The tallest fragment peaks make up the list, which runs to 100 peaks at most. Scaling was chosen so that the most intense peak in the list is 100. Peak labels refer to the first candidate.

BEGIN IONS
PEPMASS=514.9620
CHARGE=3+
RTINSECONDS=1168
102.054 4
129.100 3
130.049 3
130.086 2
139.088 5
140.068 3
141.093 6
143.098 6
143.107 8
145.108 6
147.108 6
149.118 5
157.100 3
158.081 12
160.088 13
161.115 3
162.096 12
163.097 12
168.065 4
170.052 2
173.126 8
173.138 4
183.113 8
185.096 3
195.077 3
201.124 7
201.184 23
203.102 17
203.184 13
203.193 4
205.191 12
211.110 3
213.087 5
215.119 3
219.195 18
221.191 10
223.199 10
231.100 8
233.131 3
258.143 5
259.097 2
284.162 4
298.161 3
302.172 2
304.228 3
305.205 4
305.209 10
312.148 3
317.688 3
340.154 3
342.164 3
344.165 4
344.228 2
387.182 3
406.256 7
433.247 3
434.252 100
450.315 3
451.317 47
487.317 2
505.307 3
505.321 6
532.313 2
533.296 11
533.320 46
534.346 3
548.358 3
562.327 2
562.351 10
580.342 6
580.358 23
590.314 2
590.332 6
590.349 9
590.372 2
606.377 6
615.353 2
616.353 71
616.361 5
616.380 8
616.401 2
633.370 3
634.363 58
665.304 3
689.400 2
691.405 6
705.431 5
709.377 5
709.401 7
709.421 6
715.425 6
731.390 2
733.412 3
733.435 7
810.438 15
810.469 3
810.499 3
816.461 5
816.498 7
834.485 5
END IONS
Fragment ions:
imm(E)	102.054
whole tag	305.209
a_1	406.256
b_1	434.252
y_1	451.317
a_2	505.321
b_2	533.320
y_2-18	562.351
y_2	580.358
a_3	606.377
b_3-18	616.361
b_3	634.363
y_3	709.401
b_4-18	715.425
b_4	733.435
y_4	810.438
b_5-18	816.461
b_5	834.485
Rank 1: (+304.21)-EVTVTEEK(+304.21) [almost certain, 99%]
Elemental formula: C53[13C]14H115N15[15N]2O23
Precursor error: -7.8 ppm
Backbone bonds with an ion: 7 of 7
Protein match: Titin (TTN, A0ABI8A553)
Location: 10949-10956
Protein's organism: Felis catus
Neutral mass: 1541.864 Da
Residues the ladder does not order: none

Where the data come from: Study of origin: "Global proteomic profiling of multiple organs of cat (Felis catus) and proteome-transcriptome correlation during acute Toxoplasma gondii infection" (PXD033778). The sample under study is from Felis catus. Sample details: time: 7 days post-infection. Proteolysis: trypsin. MS/MS acquired on TripleTOF 5600.